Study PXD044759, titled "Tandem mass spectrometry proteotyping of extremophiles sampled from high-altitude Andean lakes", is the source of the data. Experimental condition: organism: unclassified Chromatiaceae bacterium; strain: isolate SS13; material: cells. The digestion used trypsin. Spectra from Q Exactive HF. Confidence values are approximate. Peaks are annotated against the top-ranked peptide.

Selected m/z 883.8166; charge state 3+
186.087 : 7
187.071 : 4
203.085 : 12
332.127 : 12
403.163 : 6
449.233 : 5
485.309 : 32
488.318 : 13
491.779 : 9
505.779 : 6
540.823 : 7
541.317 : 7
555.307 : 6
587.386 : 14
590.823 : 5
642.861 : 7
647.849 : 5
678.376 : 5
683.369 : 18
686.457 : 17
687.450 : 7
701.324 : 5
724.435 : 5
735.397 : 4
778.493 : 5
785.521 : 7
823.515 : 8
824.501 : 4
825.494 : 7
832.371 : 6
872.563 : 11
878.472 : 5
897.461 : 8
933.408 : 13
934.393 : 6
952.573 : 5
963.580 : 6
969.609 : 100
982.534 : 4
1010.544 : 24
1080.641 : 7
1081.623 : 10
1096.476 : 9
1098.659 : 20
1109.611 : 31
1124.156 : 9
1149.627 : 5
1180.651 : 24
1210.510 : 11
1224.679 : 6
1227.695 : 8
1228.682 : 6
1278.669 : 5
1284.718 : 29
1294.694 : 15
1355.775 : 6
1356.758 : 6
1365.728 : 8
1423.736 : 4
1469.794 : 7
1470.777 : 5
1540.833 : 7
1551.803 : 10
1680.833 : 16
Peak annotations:
488.318,y4
587.386,y5
686.457,y6
785.521,y7
872.563,y8
969.609,y9
485.309,y9++
1098.659,y10
1227.695,y11
1284.718,y12
642.861,y12++
678.376,y13++
1469.794,y14
735.397,y14++
1540.833,y15
1124.156,y21++
203.085,b2
332.127,b3
403.163,b4
897.461,b8
449.233,b8++
1010.544,b9
505.779,b9++
1109.611,b10
555.307,b10++
1180.651,b11
590.823,b11++
1294.694,b12
647.849,b12++
1365.728,b13
683.369,b13++
1551.803,b15
1680.833,b16
952.573,y9-NH3
1080.641,y10-H2O
1081.623,y10-NH3
540.823,y10-H2O++
541.317,y10-NH3++
186.087,internal AN
187.071,internal GE
Peptide candidates:
  AMEAPLRQIVANAGEEPSVVVNKVK (0.99)
Molecular formula: C115H197N33O36S; Calculated mass: 2648.4320 Da; Mass error: -1.5 ppm; Matched intensity: 78%